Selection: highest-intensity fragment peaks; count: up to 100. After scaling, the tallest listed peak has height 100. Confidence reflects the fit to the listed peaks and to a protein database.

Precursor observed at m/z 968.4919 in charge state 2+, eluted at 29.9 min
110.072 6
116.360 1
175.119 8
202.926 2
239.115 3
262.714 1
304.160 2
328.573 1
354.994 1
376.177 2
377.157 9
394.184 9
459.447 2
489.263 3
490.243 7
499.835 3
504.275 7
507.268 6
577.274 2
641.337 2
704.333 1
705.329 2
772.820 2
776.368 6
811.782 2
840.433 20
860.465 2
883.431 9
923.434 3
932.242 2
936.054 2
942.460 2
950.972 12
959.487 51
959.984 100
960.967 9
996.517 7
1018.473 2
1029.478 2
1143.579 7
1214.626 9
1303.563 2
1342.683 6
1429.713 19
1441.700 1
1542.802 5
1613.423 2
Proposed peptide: QQHLSQAFINQHTVER, 99%
PTMs: none | Monoisotopic mass: 1934.9711 Da | Error: -1.0 ppm | Cleavages seen: 12 of 15 | Protein match: Zinc finger CCCH domain-containing protein 8 (ZC3H8, Q8N5P1) | Protein positions: 176-191 | Residues the ladder does not order: N10-Q11, T13-V14
Fragment ions:
175.12	y(1)
304.16	y(2)
504.28	y(4)
641.34	y(5)
883.43	y(7)
996.52	y(8)
1143.58	y(9)
1214.63	y(10)
1342.68	y(11)
1429.71	y(12)
1542.80	y(13)
840.43	y(14)++
394.18	b(3)
507.27	b(4)
239.12	b(2)-H2O
376.18	b(3)-H2O
377.16	b(3)-NH3
489.26	b(4)-H2O
490.24	b(4)-NH3
577.27	b(5)-NH3
705.33	b(6)-NH3
776.37	b(7)-NH3
923.43	b(8)-NH3
959.49	precursor-H2O++
959.98	precursor-NH3++
110.07	imm H

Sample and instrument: The sample under study is from Homo sapiens. Digested with trypsin. Fragmentation by HCD.